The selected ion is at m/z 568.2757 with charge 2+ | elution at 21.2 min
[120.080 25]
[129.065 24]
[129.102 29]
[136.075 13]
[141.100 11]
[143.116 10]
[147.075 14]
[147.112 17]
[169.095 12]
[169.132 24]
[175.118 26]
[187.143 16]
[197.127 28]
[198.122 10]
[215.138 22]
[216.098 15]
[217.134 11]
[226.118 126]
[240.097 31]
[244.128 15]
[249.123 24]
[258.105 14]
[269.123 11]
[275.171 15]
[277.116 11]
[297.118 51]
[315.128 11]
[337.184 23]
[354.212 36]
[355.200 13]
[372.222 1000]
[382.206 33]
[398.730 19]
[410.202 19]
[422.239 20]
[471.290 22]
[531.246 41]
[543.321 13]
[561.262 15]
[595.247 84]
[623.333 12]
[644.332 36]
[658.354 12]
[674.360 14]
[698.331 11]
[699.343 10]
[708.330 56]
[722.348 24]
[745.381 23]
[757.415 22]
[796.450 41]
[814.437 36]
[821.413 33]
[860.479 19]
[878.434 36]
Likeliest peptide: EQGLLGSEM(ox)R [0.99]
Modifications: oxidation on M9
Monoisotopic mass: 1134.5339 Da
Matched intensity: 21%
Backbone bonds with an ion: 5 of 9
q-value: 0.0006
From protein: PolyA-specific ribonuclease subunit panl-2 (panl-2, P53015)
Position in protein: 1082-1091
Taxon: Caenorhabditis elegans
Order not fixed by the main ion series: E1-Q2, G6-M9
Fragment annotation:
- 175.118: y1
- 240.097: b2-H2O
- 258.105: b2
- 297.118: b3-H2O
- 315.128: b3
- 410.202: b4-H2O
- 531.246: y5-CH4SO
- 595.247: y5
- 644.332: y6-CH4SO
- 708.330: y6
- 757.415: y7-CH4SO
- 814.437: y8-CH4SO
- 821.413: y7
- 878.434: y8

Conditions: Organism of origin: Caenorhabditis elegans. Sample details: material: embryos; treatment: heat stress (26 °C); extract: GFP-Trap immunoprecipitation. Digestion of the proteins employed trypsin. MS2 spectra: HCD, acquired on Orbitrap Exploris 480.